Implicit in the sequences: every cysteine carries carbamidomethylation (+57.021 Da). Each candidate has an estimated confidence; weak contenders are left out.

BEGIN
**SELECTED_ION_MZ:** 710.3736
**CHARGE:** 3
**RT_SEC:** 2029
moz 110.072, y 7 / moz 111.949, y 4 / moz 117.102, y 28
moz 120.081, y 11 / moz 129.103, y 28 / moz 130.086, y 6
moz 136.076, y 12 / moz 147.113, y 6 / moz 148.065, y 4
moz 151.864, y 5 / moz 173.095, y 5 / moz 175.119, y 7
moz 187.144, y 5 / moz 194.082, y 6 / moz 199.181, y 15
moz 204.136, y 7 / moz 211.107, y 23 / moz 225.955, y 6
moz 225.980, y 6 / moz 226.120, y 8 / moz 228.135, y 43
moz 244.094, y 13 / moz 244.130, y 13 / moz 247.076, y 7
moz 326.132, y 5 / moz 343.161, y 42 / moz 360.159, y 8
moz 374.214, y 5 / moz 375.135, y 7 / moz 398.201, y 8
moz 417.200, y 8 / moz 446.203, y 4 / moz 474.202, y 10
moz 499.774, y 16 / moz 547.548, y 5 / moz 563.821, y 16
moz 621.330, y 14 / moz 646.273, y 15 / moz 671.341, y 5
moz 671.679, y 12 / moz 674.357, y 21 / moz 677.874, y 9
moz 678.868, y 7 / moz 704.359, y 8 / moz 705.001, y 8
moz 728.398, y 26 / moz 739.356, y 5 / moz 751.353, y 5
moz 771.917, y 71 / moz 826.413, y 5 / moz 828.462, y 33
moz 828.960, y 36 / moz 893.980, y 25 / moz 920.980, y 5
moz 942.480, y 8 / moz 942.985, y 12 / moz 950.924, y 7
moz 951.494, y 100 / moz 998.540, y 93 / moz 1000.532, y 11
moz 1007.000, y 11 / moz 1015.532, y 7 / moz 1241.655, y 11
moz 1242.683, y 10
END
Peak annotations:
175.12  y1
211.11  b2-NH3
226.12  int PQ
228.14  b2
244.09  int QD
244.13  int DK
247.08  int DM
326.13  b3-NH3
343.16  b3
360.16  int DML
374.21  y3
375.14  int QDM
417.20  int STID
474.20  b4
499.77  y9^2
563.82  y10^2
621.33  y11^2
674.36  y6
677.87  y12^2
728.40  y13^2
771.92  y14^2
828.46  y15^2
828.96  y15^2 iso1
893.98  y16^2
942.48  b17^2
942.99  y17-NH3^2
951.49  y17^2
998.54  y9
1007.00  y18-NH3^2
1015.53  y18^2
1241.66  y11
Shortlist:
  VQDMLSTIDKPQVSNVQAR (99%)
Calculated monoisotopic mass: 2128.0947 Da; Matched intensity: 71%; Bonds covered: 14 of 18; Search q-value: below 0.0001; Neutral mass: 2128.099 Da

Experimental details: Species of origin: Scophthalmus maximus. Recorded for this sample: material: liver lipid droplets; time: 48 hours post-injection; treatment: PBS injection (control). The sample was digested using trypsin. Instrument: Q Exactive HF, HCD.